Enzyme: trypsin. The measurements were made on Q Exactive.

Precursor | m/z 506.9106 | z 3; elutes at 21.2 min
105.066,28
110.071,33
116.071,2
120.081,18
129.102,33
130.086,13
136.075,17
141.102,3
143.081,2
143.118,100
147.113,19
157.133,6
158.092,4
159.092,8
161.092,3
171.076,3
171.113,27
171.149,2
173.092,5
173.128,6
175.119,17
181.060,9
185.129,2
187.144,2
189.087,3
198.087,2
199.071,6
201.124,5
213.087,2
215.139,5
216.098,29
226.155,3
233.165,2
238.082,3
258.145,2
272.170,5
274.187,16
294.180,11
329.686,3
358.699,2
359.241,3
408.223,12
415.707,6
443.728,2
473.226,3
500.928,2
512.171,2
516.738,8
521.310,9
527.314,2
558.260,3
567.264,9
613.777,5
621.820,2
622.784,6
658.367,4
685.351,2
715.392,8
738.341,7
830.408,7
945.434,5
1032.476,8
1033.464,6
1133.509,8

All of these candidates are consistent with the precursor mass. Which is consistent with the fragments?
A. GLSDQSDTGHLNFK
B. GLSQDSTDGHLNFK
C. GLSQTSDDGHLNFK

C
Per candidate, the matched b and y ions number 9 for A, 13 for B and 17 for C.

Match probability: 99%
Fragment matches:
110.071 H immonium
120.081 F immonium
129.102 y1-H2O
130.086 y1-NH3
143.118 a2
147.113 y1
161.092 internal TS-CO
171.076 internal TS-H2O
171.113 b2
173.128 internal LS-CO
189.087 internal TS
198.087 internal SQ-H2O
201.124 internal LS
216.098 internal SQ
258.145 b3
294.180 y2
329.686 y5(2+)
408.223 y3
415.707 y7(2+)
473.226 y8(2+)
516.738 y9(2+)
521.310 y4
558.260 y10-H2O(2+)
567.264 y10(2+)
622.784 y11-NH3(2+)
658.367 y5
715.392 y6
830.408 y7
945.434 y8
1032.476 y9
1133.509 y10